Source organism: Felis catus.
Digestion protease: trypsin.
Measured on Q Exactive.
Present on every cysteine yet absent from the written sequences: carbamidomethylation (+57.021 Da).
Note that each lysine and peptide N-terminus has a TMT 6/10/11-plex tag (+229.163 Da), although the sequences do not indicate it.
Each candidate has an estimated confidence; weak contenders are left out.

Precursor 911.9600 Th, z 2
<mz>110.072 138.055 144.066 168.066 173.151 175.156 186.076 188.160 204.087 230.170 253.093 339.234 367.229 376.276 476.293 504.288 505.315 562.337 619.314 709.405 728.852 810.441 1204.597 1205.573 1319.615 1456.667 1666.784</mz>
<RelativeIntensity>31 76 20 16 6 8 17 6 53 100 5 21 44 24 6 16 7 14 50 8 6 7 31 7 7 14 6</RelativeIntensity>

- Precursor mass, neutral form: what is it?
  Multiplying (m/z − 1.00728) by 2 gives a neutral mass of 1821.905 Da.

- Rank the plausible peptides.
  HHDGSYSTFGEK (0.99)

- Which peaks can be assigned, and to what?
  imm H: 110.072
whole tag: 230.170
int(HD): 253.093
a1: 339.234
b1: 367.229
y1: 376.276
a2: 476.293
b2: 504.288
y2: 505.315
y3: 562.337
b3: 619.314
y4: 709.405
y11++: 728.852
y5: 810.441
y9: 1204.597
y10: 1319.615
y11: 1456.667

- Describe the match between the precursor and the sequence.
  The calculated m/z is 911.9599, so the error is +0.2 ppm.

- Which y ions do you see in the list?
  y1, y2, y3, y4, y5, y9, y10 and y11.

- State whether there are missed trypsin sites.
  There are none.

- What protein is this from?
  Alpha-2-macroglobulin (A2M, A0ABI7YCN6), residues 1010 to 1021.